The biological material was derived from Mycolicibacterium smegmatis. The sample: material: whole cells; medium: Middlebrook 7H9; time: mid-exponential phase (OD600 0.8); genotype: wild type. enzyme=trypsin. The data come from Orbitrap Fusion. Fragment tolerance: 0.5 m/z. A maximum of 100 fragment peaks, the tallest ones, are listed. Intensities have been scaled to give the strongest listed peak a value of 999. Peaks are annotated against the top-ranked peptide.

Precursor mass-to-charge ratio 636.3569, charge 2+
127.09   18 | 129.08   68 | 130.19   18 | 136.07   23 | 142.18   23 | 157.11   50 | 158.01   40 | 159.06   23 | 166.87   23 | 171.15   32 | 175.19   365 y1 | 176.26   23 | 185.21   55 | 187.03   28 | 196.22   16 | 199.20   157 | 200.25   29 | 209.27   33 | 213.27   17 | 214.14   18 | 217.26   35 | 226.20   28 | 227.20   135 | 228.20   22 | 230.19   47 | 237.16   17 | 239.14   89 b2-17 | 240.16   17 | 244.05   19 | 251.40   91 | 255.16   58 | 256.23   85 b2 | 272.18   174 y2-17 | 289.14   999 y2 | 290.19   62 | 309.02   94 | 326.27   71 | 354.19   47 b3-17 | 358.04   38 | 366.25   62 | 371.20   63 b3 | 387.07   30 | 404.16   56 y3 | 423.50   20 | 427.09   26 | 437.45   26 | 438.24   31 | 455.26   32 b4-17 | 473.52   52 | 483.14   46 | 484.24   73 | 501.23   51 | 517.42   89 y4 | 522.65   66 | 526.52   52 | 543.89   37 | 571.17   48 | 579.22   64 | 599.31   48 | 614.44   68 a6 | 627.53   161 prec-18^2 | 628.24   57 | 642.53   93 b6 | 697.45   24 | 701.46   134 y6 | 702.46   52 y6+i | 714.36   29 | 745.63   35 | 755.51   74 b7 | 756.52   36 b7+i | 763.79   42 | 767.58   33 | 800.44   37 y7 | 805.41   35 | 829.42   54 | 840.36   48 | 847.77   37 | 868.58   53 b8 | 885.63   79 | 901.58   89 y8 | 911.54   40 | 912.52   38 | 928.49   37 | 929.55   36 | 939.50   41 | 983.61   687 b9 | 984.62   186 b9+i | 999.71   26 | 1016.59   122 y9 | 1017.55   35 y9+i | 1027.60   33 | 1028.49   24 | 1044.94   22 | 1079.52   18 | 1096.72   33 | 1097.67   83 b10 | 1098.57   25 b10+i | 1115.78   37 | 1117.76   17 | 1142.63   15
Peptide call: VRDTVAILDNR (prob. 0.99)
Modified residues: none
Chemical formula: C53H94N18O18
Precursor error: -0.1 ppm
Matched intensity: 56%
Bond coverage: 9 of 10
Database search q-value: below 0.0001
Measured neutral mass: 1270.699 Da
Order taken from the database: V1-R2